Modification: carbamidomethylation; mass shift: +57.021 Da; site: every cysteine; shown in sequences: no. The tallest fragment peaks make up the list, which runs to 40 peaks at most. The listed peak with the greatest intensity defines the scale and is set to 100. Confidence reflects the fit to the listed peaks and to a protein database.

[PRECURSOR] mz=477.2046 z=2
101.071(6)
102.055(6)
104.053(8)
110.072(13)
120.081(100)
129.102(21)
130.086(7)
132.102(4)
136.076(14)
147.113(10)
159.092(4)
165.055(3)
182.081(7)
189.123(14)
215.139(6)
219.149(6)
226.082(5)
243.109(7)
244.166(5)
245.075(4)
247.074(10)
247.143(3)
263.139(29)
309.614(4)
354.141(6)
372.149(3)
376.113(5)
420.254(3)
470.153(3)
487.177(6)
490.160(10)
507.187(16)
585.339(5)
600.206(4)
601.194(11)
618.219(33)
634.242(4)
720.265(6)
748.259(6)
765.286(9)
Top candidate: MDENQFVA [very high]
Modifications: none; Formula: C40H60N10O15S; Monoisotopic mass: 952.3960 Da; Precursor mass error: -1.5 ppm; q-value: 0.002; Neutral mass: 952.395 Da; Specificity: one end was not made by the enzyme; Order taken from the database: M1-D2, V7-A8
Matched peaks:
ion	m/z
imm F	120.081
b5	618.219
y2	189.123
b5-NH3	601.194
b2	247.074
b4	490.160
b6	765.286
imm M	104.053
int(NQ)	243.109
b6-NH3	748.259
int(ENQ-H2O)	354.141
int(DENQ)	487.177
imm Q	101.071
imm E	102.055
int(FV-CO)	219.149
b3	376.113
b5-H2O	600.206
int(DE)	245.075
int(ENQ)	372.149
int(FV)	247.143

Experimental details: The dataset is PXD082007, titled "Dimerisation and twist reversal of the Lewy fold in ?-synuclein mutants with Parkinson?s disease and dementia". Species of origin: Homo sapiens. Sample conditions: material: brain; extract: sarkosyl-insoluble fraction; method: label-free LC-MS/MS, Q Exactive Plus. The enzyme used for digestion was trypsin. Precursor fragmentation: HCD.